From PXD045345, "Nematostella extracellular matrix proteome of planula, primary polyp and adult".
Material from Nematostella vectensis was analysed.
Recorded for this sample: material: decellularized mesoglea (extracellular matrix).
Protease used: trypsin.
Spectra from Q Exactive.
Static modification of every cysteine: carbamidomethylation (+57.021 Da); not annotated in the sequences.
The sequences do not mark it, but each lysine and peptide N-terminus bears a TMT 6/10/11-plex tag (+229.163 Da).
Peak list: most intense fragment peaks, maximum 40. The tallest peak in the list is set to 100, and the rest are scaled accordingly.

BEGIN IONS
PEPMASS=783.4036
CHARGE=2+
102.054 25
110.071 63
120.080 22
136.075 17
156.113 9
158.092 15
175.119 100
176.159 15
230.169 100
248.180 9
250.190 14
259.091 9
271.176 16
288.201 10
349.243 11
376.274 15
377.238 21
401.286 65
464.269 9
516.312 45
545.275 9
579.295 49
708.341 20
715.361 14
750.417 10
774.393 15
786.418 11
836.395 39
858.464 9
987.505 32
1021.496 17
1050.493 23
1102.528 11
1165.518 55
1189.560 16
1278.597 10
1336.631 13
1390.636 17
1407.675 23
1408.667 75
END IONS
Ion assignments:
Imm-E	102.05
Imm-F	120.08
y1-NH3+	158.09
y1+	175.12
tag ion	230.17
y2-NH3+	271.18
y2+	288.20
a1+	349.24
b1+	377.24
y3+	401.29
b2+	464.27
y4+	516.31
b3+	579.30
b4+	708.34
prec-H2O++	774.39
b5+	836.40
y7+	858.46
y8+	987.51
b7+	1050.49
y9+	1102.53
b8+	1165.52
y10+	1189.56
b9+	1278.60
Candidate: FSDEQVDDILR
Probability: 99%
Competing matches: -
Modified residues: only the fixed ones
Molecular formula: C65[13C]4H109N16[15N]O24
Theoretical neutral mass: 1564.7936 Da
Error: -0.6 ppm
Intensity explained: 68%
Bond coverage: 9 of 10
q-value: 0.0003
Taxon: Nematostella vectensis